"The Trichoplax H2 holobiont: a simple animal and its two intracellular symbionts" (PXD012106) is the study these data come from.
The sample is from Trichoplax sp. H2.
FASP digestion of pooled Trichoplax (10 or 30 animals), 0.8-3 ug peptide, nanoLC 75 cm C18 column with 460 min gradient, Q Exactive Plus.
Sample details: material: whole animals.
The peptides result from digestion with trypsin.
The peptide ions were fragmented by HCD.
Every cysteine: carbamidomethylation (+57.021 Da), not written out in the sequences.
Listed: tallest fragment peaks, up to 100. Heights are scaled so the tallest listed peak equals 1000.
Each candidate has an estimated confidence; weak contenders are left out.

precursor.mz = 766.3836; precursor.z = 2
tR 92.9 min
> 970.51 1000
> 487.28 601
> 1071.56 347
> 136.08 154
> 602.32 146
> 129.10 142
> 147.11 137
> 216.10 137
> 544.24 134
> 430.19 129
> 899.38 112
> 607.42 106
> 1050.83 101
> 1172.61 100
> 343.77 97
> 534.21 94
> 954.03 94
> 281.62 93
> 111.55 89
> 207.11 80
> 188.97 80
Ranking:
#1 SSANTTPIASN[+0.9840]GPSVK [0.90]
Mods: deamidation on N11; Theoretical neutral mass: 1530.7526 Da; Explained intensity: 69%; Protein match: HTH La-type RNA-binding domain-containing protein (TRIADDRAFT_56647, B3RYR2); Location: 79-94; Measured neutral mass: 1530.753 Da; Residues the ladder does not order: S1-N4, P7-S10, G12-V15
Peak identities:
970.51 → y10
487.28 → y5
1071.56 → y11
602.32 → y6
129.10 → y1-H2O
147.11 → y1
216.10 → NT internal
544.24 → b6-H2O
1172.61 → y12